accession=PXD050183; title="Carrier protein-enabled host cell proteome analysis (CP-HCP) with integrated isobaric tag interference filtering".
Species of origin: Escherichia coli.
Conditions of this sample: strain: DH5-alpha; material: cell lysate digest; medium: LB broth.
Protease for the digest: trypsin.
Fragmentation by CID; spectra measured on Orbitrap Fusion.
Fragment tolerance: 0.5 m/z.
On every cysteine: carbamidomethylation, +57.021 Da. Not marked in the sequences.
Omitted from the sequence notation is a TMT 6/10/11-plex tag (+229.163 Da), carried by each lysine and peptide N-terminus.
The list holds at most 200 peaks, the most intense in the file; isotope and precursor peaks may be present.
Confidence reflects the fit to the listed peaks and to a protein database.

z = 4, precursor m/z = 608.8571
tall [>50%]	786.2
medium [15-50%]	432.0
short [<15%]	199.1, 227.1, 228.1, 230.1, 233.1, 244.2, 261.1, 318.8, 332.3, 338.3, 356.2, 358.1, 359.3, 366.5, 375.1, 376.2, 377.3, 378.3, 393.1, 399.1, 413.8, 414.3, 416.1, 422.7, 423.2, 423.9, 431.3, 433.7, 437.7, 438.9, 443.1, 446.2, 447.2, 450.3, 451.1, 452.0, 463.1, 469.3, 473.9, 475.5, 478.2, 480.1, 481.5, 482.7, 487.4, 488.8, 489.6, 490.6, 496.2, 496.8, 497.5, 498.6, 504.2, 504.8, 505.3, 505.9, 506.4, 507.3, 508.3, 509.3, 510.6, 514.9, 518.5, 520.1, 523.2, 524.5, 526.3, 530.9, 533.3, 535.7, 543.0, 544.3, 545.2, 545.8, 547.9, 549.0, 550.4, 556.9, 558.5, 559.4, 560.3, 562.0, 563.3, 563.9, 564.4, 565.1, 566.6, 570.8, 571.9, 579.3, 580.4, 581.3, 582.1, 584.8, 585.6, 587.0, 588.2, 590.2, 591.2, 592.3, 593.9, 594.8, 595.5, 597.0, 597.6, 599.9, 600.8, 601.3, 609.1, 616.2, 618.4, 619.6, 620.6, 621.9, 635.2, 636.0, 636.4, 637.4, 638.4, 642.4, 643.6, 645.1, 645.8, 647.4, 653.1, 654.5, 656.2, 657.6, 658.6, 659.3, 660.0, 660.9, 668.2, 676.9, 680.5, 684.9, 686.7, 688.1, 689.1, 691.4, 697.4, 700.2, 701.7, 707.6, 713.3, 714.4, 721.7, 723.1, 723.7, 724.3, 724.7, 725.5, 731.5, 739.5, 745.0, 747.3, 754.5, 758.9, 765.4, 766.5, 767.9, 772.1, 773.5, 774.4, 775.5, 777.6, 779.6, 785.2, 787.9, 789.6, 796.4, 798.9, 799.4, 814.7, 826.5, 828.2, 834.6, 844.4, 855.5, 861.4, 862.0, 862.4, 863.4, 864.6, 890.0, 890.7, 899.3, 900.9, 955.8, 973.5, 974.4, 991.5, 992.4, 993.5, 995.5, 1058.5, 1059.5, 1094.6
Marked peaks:
y1 376.2
y2 505.3
y3 636.4
y5 862.4
y5(2+) 432.0
b7(2+) 620.6
b8(2+) 656.2
b9(2+) 721.7
b10(2+) 786.2
b12(2+) 899.3
y1 M+1 377.3
y5 M+1 863.4
Proposed sequence: KVVNIINAMEPEMEK (very strong, 99%)
Modifications: only the fixed ones; Molecular formula: C99[13C]12H189N22[15N]3O30S2; Precursor mass error: +8.4 ppm; Explained intensity: 63%; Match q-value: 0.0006; Taxon: Escherichia coli; Observed mass: 2431.399 Da; Order not fixed by the main ion series: K1-N7, P11-E12